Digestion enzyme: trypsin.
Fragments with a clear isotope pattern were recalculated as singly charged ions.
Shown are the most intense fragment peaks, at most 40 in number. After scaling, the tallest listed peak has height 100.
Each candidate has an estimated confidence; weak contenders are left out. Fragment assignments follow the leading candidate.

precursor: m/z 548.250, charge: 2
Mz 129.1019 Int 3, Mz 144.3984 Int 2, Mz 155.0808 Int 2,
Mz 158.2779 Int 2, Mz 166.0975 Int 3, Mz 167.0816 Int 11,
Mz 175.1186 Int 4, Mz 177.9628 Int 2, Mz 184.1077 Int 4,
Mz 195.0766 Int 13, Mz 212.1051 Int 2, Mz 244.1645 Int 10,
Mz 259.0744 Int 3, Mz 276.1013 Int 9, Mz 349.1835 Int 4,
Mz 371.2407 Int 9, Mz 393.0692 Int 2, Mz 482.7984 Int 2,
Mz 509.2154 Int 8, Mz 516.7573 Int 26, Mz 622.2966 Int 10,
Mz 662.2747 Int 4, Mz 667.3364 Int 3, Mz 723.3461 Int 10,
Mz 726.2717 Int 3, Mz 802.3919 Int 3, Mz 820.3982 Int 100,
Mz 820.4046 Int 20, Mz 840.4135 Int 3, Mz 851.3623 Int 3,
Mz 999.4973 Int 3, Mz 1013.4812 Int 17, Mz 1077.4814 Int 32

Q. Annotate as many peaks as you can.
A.
y1 +R 175.12
y3 +SS 349.18
y4 +C[Carbamidomethyl] 509.22
y5 +L 622.30
y6 +T 723.35
y7 +P 820.40
b2 +QM[Oxidation] 276.10
y7-H2O 802.39
b2-CH4SO 212.11
b2-NH3 259.07

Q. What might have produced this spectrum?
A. QM[Oxidation]PTLC[Carbamidomethyl]SSR
P(correct): 99%
Alternative assignments: n/a

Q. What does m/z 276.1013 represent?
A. Identity of m/z 276.1013: b2 - the first 2 residues (QM), charge 1+.